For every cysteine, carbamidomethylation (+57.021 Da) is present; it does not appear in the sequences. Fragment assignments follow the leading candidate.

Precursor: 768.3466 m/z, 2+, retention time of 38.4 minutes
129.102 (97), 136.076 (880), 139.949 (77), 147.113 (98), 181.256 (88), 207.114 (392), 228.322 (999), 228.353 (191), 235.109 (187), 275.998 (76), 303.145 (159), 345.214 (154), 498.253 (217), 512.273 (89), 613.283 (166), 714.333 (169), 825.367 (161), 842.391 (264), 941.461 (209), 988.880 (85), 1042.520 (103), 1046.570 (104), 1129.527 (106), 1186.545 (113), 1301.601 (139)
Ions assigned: 129.10 y1-H2O, 136.08 Y immonium, 147.11 y1, 207.11 a2, 235.11 b2, 498.25 y4, 613.28 y5, 714.33 y6, 825.37 y7-NH3, 842.39 y7, 941.46 y8, 1042.52 y9, 1129.53 y10, 1186.55 y11, 1301.60 y12
Peptide call: YADGSTVQTDSTYK
Match confidence: almost certain
Modified residues: none
Molecular formula: C65H98N16O27
Matched intensity: 62%
Cleavages seen: 10 of 13
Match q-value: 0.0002
Protein: Factor H binding protein-like C-terminal domain-containing protein (NCTC10529_01327, A0AAX2J5H2)
Location: 166-179
Taxon: Kingella kingae
Neutral mass: 1534.679 Da

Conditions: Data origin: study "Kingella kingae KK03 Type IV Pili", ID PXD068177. Sample: Kingella kingae PYKK081. The digesting enzyme was trypsin. For these measurements the instrument was Orbitrap Exploris 480.